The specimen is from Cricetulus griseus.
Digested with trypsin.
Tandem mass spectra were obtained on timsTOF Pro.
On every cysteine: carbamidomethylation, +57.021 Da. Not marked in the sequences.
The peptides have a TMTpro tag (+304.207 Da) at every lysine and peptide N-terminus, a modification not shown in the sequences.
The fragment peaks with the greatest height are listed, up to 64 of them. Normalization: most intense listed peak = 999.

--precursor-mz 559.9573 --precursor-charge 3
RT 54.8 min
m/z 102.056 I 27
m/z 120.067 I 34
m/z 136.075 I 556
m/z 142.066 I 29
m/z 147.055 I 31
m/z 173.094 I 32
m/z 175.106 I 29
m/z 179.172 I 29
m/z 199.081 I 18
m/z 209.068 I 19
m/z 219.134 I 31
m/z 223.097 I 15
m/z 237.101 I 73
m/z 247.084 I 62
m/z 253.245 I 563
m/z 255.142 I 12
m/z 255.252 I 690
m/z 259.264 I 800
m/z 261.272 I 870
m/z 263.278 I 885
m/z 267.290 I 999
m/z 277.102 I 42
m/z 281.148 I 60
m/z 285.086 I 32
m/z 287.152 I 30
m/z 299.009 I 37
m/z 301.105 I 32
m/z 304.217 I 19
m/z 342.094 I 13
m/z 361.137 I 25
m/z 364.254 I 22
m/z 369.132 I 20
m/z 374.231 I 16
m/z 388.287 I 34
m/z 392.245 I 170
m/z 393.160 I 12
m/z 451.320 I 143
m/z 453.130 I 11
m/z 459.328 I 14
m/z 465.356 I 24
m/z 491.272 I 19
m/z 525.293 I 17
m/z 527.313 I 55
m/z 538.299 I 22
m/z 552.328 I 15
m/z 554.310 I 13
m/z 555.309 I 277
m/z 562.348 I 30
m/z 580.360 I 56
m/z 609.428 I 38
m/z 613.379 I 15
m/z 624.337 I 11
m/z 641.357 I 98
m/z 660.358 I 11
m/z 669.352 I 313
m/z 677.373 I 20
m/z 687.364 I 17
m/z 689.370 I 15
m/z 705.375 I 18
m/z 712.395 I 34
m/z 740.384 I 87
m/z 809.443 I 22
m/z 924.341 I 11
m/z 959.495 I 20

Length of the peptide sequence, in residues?
Peptide length = 9 residues.

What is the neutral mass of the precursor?
Neutral mass = 3 × (m/z − 1.00728) = 1676.850 Da.

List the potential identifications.
SYNAEDNEK - 0.99

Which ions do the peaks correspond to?
imm E 102.056
imm Y 136.075
a1 364.254
b1 392.245
y1 451.320
a2 527.313
b2 555.309
y2-H2O 562.348
y2 580.360
a3 641.357
b3 669.352
y3-NH3 677.373
a4 712.395
b4 740.384
y4 809.443

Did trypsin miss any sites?
No.

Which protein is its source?
CXXC motif containing zinc binding protein (Czib, A0A8C2MA64), residues 85 to 93; the same sequence is also encoded elsewhere (other genes: 2).